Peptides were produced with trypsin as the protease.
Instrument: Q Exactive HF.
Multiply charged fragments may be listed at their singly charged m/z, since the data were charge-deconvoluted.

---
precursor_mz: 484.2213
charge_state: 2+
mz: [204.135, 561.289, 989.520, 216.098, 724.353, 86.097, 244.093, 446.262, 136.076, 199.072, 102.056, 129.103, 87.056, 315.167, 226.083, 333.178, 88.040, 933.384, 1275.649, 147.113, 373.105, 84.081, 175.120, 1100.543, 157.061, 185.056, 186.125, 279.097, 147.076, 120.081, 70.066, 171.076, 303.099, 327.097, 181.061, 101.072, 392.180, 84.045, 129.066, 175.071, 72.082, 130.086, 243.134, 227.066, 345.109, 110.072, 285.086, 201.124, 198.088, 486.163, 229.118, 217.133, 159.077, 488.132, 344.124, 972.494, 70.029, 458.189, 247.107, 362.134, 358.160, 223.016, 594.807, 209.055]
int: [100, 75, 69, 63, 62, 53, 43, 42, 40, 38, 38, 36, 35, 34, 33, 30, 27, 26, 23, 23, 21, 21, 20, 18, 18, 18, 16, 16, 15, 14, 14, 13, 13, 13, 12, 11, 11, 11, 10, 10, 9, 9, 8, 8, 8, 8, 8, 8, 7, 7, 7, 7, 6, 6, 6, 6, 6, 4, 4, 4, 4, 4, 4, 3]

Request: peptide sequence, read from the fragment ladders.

The precursor ion at m/z 484.2213 carries charge 2+, so its neutral mass is 966.428 Da.

The y series goes from the C-terminus, and its starting value is water plus a proton (19.018):
y1 147.113: +128.095 = K
y2 204.135: +57.022 = G
y3 333.178: +129.043 = E
y4 446.262: +113.084 = L/I
y5 561.289: +115.027 = D
y6 724.353: +163.064 = Y
The gap from the last y ion to the whole peptide (MH+) is 243.08, which corresponds to a gap that fits D + Q, or E + N, or G + W (order open)

So far the sequence reads [gap 243.08]YDLEGK, with masses in place of the unread parts. L stands for leucine or isoleucine, which have the same mass.

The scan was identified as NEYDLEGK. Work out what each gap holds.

NE weighs 243.086, for the gap of 243.08.
Calculated mass 966.429 Da; observed 966.428 Da.

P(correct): 99%
Identified fragments: 204.135 y2+ | 561.289 y5+ | 216.098 a2+ | 724.353 y6+ | 86.097 imm L/I | 244.093 b2+ | 446.262 y4+ | 136.076 imm Y | 102.056 imm E | 129.103 y1-H2O+ | 87.056 a1+ | 315.167 y3-H2O+ | 226.083 b2-H2O+ | 333.178 y3+ | 88.040 imm D | 147.113 y1+ | 84.081 imm K-NH3 | 186.125 y2-H2O+ | 279.097 YD internal | 392.180 YDL internal | 84.045 imm E-H2O | 130.086 y1-NH3+ | 243.134 LE internal | 227.066 b2-NH3+ | 201.124 DL-CO internal | 229.118 DL internal | 358.160 DLE internal